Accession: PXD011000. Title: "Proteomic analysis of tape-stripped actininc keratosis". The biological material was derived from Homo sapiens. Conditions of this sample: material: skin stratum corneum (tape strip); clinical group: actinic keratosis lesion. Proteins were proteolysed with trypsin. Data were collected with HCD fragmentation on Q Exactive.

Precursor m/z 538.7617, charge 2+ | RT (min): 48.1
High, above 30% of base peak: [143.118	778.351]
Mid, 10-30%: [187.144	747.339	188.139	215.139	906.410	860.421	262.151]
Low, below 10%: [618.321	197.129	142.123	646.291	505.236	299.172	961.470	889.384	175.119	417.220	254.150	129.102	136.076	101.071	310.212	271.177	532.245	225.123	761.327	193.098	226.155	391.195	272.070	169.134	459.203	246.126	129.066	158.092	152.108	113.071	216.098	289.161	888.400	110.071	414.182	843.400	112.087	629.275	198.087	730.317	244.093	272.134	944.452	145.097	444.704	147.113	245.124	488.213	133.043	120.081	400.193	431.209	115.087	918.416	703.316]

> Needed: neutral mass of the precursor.
In daltons, 1075.509, from (m/z − 1.00728) × 2.

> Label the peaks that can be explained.
y1: 175.119
y2: 262.151
y3: 391.195
y4: 505.236
y5: 618.321
y6: 778.351
y7: 906.410
b2: 299.172
b3: 459.203
y1-NH3: 158.092
y2-NH3: 245.124
y4-NH3: 488.213
y6-NH3: 761.327
y7-H2O: 888.400
y7-NH3: 889.384
y7-H2O++: 444.704
a1: 143.118
a2: 271.177
a3: 431.209
internal NE-CO: 216.098
internal NE: 244.093
imm. Q: 101.071
imm. R-NH3: 112.087
imm. C(cam): 133.043

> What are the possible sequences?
{"[Carbamidomethyl]-LQC[Carbamidomethyl]LNESR": "90%"}